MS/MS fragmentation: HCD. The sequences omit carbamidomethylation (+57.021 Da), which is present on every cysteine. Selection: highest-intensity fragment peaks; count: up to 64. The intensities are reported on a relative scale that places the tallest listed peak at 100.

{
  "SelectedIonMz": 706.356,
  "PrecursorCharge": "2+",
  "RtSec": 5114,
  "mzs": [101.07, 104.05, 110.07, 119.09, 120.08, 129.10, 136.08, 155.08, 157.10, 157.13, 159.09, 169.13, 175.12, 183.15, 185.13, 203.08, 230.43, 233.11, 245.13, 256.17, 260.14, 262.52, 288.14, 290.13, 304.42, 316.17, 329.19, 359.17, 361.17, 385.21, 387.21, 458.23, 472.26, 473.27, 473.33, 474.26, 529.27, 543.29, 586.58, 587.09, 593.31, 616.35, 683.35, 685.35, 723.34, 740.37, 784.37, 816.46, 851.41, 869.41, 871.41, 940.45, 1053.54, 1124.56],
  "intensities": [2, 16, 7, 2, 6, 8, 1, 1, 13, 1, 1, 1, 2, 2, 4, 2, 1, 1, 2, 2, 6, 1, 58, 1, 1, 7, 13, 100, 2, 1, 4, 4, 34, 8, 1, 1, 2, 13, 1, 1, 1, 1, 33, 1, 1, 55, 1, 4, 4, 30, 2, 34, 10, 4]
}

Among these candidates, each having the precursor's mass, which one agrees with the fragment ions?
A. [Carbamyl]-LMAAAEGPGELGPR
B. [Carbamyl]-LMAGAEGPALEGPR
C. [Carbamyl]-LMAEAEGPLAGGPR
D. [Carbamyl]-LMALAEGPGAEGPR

Option D.

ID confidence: 99%
Peak annotations: 359.17: b3 | 288.14: b2 | 740.37: y8 | 472.26: b4 | 940.45: y10 | 683.35: y7 | 869.41: y9 | 104.05: imm M | 157.10: b1 | 329.19: y3 | 543.29: b5 | 1053.54: y11 | 129.10: a1 | 316.17: int. MAL | 260.14: a2 | 387.21: int. MALA | 458.23: y4 | 1124.56: y12 | 185.13: int. AL | 203.08: int. MA | 175.12: y1 | 256.17: int. ALA | 529.27: y5 | 723.34: y8-17 | 155.08: int. GP | 157.13: int. AL-28